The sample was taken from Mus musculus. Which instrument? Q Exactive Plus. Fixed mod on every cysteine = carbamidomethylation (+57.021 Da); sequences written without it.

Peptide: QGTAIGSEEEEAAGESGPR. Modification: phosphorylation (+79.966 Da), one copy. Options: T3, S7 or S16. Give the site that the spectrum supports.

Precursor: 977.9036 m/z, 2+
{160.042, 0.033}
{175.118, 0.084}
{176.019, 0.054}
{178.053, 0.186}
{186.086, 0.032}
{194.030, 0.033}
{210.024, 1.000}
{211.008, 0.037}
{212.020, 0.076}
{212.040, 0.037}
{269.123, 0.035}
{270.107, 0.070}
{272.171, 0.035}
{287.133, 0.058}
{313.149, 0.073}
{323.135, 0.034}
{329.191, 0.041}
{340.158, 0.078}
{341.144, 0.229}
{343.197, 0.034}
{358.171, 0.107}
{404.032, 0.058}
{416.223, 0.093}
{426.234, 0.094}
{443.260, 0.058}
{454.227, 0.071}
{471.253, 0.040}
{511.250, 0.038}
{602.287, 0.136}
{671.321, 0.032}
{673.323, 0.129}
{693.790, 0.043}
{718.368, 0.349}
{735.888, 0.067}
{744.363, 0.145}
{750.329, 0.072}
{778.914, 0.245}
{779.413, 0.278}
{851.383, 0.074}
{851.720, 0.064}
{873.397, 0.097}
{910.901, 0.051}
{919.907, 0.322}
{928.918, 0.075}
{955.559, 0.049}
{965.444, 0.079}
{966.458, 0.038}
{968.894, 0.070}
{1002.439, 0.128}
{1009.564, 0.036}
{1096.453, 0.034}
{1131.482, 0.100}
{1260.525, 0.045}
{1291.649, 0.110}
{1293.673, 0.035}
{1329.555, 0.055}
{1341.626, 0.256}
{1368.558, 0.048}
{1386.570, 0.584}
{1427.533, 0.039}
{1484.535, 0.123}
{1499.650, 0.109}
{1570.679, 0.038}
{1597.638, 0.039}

S7 bears the modification, and the peptide is QGTAIGS[Phospho]EEEEAAGESGPR. With the modification on S7 there is a fit to b3 at 287.133, b4 at 358.171 and y14 at 1484.535; with it on T3 there is not. S7 fits y4 at 416.223, y6 at 602.287 and y7 at 673.323; the alternative, S16, fails to.

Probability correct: 0.99
Explained peaks:
  175.118 y1
  272.171 y2
  329.191 y3
  416.223 y4
  602.287 y6
  673.323 y7
  744.363 y8
  873.397 y9
  1002.439 y10
  1131.482 y11
  1260.525 y12
  1427.533 y13
  1484.535 y14
  1597.638 y15
  186.086 b2
  287.133 b3
  358.171 b4
  471.253 b5
  1329.555 y13-H3PO4
  1386.570 y14-H3PO4
  693.790 y14-H3PO4 2+
  1499.650 y15-H3PO4
  750.329 y15-H3PO4 2+
  1570.679 y16-H3PO4
  269.123 b3-H2O
  270.107 b3-NH3
  340.158 b4-H2O
  341.144 b4-NH3
  454.227 b5-NH3
  511.250 b6-NH3
  443.260 a5
  928.918 precursor-H3PO4 2+
  968.894 precursor-H2O 2+
  343.197 int(GTAI)